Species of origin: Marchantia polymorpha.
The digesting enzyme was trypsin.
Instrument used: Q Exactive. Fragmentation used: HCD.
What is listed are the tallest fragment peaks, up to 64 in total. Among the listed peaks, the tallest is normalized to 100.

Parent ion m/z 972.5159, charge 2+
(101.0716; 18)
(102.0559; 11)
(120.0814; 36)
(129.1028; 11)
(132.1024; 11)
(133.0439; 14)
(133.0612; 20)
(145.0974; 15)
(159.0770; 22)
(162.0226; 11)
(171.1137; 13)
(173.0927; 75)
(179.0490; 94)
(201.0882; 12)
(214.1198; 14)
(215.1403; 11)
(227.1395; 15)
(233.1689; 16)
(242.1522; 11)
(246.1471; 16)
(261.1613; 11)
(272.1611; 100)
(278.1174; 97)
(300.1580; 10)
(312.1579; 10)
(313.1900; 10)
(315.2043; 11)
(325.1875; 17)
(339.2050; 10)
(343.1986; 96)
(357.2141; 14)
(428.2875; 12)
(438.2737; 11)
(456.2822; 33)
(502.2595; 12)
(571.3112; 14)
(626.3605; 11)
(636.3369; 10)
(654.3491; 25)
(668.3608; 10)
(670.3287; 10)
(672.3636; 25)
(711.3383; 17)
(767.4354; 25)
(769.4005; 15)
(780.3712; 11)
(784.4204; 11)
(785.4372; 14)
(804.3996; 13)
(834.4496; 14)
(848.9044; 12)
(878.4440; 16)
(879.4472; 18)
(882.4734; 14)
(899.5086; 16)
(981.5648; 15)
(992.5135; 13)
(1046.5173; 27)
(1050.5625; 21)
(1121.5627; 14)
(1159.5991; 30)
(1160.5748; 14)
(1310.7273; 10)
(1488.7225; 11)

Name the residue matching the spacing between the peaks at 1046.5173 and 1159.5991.
The spacing comes out at 113.0818. That corresponds to leucine or isoleucine (L/I), residue mass 113.0841.

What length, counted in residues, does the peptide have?
A total of 18 residues.

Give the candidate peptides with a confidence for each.
TAVAIDTILNQKGQNVVC(+57.02) [near certain, 99%]

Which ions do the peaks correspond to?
{"101.0716": "immonium Q", "133.0439": "immonium C(cam)", "145.0974": "a2", "171.1137": "AV internal", "173.0927": "b2", "179.0490": "y1", "214.1198": "NV internal", "215.1403": "TI internal", "242.1522": "AVA internal", "272.1611": "b3", "278.1174": "y2", "300.1580": "AID internal", "313.1900": "NVV internal", "315.2043": "a4", "325.1875": "b4-H2O", "343.1986": "b4", "428.2875": "a5", "438.2737": "b5-H2O", "456.2822": "b5", "571.3112": "b6", "626.3605": "b12-NH3 2+", "654.3491": "b7-H2O", "672.3636": "b7", "767.4354": "b8-H2O", "784.4204": "b15 2+", "785.4372": "b8", "804.3996": "y7", "1046.5173": "y9", "1159.5991": "y10", "1488.7225": "y13"}

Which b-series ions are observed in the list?
b2, b3, b4, b5, b6, b7, b8 and b15.

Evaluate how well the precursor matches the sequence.
Error in ppm: +1.4 (calculated m/z 972.5146).

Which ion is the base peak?
You are looking at b3 at m/z 272.1611, which corresponds to the first 3 residues (TAV), charge 1+.